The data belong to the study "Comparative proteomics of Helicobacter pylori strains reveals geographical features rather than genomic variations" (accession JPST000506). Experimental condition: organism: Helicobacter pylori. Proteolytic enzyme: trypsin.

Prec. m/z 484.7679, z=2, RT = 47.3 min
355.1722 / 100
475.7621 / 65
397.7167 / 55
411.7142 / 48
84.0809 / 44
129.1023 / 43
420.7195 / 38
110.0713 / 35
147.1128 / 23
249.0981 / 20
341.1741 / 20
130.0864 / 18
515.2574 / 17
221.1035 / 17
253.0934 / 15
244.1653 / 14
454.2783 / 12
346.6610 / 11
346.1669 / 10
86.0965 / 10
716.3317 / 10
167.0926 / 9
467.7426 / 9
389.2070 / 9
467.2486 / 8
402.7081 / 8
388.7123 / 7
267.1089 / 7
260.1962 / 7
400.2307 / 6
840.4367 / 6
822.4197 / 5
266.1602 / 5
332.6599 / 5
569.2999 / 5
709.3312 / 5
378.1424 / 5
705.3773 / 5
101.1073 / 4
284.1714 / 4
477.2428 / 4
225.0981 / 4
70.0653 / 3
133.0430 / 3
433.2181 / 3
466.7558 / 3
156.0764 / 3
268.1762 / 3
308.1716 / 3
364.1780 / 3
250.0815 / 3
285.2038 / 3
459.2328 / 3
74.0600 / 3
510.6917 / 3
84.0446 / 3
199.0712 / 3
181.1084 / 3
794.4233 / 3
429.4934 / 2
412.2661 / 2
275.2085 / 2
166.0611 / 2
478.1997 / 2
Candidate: KRDDH[+57.0215]LK
Estimated probability: 90%
Modified residues: carbamidomethylation on H5; Molecular formula: C40H69N15O13; Calculated mass: 967.5199 Da; Precursor mass error: +1.4 ppm; Measured neutral mass: 967.521 Da
Interpreted peaks:
84.0809,imm. K-NH3
86.0965,imm. L/I
101.1073,a1
110.0713,imm. H
129.1023,y1-H2O
130.0864,y1-NH3
147.1128,y1
260.1962,y2
268.1762,b2-NH3
285.2038,b2
308.1716,int H[+57.0215]L
346.1669,b5-H2O^2
346.6610,b5-NH3^2
355.1722,b5^2
400.2307,b3
402.7081,b6-H2O^2
411.7142,b6^2
420.7195,y6^2
454.2783,y3
475.7621,parent-H2O^2
515.2574,b4
569.2999,y4
709.3312,b5
794.4233,a6
822.4197,b6
840.4367,y6